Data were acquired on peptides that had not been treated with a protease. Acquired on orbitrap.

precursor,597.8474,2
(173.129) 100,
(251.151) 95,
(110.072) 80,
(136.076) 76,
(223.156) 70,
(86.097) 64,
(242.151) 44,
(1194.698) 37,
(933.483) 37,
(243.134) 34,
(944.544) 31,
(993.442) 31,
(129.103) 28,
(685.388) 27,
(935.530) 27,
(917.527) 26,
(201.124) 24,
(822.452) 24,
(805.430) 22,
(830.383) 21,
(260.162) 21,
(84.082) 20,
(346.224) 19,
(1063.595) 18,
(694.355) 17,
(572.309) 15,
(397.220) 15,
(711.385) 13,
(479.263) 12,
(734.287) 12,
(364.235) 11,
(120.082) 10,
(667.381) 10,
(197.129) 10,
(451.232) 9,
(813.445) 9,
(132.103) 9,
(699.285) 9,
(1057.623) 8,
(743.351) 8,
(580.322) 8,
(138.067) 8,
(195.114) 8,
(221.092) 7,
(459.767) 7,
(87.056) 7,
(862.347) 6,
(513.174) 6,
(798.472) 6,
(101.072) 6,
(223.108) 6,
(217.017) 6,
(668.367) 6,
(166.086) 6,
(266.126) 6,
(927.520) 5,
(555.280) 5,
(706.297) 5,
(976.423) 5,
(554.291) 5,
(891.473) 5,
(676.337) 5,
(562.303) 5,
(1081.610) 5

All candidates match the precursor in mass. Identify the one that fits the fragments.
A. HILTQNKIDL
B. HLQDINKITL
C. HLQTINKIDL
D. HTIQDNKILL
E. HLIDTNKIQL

Option E. b and y ions matched: 6 for A, 5 for B, 5 for C, 3 for D and 11 for E.

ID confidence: 99%
Peak assignments: 251.151 = b2, 110.072 = Imm-H, 223.156 = a2, 86.097 = Imm-L/I, 242.151 = y2-H2O, 243.134 = y2-NH3, 944.544 = y8, 935.530 = b8, 917.527 = b8-H2O, 822.452 = b7, 805.430 = b7-NH3, 260.162 = y2, 84.082 = Imm-K-NH3, 346.224 = b3-H2O, 1063.595 = b9, 694.355 = b6, 479.263 = b4, 364.235 = b3, 813.445 = y7-H2O, 132.103 = y1, 1057.623 = y9, 87.056 = Imm-N, 101.072 = Imm-Q, 927.520 = y8-NH3, 676.337 = b6-H2O, 562.303 = b5-H2O